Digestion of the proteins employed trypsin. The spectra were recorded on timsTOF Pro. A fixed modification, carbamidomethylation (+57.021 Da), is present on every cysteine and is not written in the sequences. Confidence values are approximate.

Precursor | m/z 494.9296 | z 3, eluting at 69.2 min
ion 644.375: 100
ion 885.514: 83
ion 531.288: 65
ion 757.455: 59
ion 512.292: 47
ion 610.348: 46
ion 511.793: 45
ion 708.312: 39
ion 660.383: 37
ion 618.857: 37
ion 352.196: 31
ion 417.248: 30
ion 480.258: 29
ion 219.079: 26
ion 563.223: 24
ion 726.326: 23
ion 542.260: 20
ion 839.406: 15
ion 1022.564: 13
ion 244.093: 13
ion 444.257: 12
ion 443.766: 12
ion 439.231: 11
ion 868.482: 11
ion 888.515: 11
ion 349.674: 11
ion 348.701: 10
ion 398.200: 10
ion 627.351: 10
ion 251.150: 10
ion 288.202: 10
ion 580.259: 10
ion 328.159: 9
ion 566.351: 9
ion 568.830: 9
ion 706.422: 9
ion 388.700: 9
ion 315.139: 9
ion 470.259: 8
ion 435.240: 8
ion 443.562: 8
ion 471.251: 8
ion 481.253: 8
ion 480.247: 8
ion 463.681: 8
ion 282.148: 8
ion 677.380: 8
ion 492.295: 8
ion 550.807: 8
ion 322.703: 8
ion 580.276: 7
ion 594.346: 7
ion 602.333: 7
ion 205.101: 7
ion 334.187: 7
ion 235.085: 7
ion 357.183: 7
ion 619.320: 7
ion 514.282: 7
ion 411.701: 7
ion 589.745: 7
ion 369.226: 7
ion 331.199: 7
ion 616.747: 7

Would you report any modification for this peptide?
Nope.

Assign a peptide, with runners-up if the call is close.
DMTIHQILNEIR
Estimated confidence: near certain, 99%

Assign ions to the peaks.
a2+ at 219.079 | internal NE at 244.093 | internal IH at 251.150 | y2+ at 288.202 | internal TIH-H2O at 334.187 | internal TIH at 352.196 | y3+ at 417.248 | internal ILNE at 470.259 | internal TIHQ at 480.258 | internal IHQI at 492.295 | y8++ at 511.793 | y8++ M+1 at 512.292 | y4+ at 531.288 | b5-H2O+ at 580.259 | y10-NH3++ at 610.348 | y10++ at 618.857 | y5-NH3+ at 627.351 | y5+ at 644.375 | b6-H2O+ at 708.312 | b6+ at 726.326 | y6+ at 757.455 | b7+ at 839.406 | y7-NH3+ at 868.482 | y7+ at 885.514 | y8+ at 1022.564

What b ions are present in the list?
b6 and b7.

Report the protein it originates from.
UBC core domain-containing protein (OXD698_LOCUS30374, A0A819PM24, Adineta steineri), residues 580 to 591 (other genes whose proteins hold it: 3).